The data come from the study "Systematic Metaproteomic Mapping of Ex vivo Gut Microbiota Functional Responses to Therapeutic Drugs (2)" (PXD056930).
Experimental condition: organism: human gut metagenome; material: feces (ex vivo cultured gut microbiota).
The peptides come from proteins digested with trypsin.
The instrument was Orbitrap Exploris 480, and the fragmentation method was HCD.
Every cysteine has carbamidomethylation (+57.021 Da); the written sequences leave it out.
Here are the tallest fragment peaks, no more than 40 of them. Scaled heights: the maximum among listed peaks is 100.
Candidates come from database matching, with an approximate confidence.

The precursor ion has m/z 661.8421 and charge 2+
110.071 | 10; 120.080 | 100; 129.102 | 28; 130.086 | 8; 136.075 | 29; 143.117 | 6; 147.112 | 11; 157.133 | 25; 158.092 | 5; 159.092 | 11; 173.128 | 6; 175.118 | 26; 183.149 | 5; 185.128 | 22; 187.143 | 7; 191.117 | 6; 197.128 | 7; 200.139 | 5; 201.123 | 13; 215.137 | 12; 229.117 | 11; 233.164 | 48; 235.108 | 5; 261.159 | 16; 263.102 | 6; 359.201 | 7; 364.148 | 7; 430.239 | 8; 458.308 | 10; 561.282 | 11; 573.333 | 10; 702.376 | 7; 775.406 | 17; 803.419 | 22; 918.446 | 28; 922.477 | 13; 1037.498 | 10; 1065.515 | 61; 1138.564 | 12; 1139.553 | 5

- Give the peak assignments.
  120.08 (immonium F), 157.13 (a(2)), 158.09 (y(1)-NH3), 175.12 (y(1)), 185.13 (b(2)), 359.20 (y(3)), 364.15 (int(TDF)), 430.24 (y(4)), 561.28 (y(5)), 775.41 (y(7)), 922.48 (y(8)), 1037.50 (y(9)), 1138.56 (y(10))

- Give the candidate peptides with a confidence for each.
  ALTDFLTMAPSR
Match probability: 0.99

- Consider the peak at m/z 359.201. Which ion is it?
  The ion y(3) gives the peak at m/z 359.201; it corresponds to the last 3 residues (PSR), charge 1+.

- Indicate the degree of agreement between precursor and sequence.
  Referenced to the computed m/z of 661.8423, the error is -0.3 ppm.

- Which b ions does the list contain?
  b2.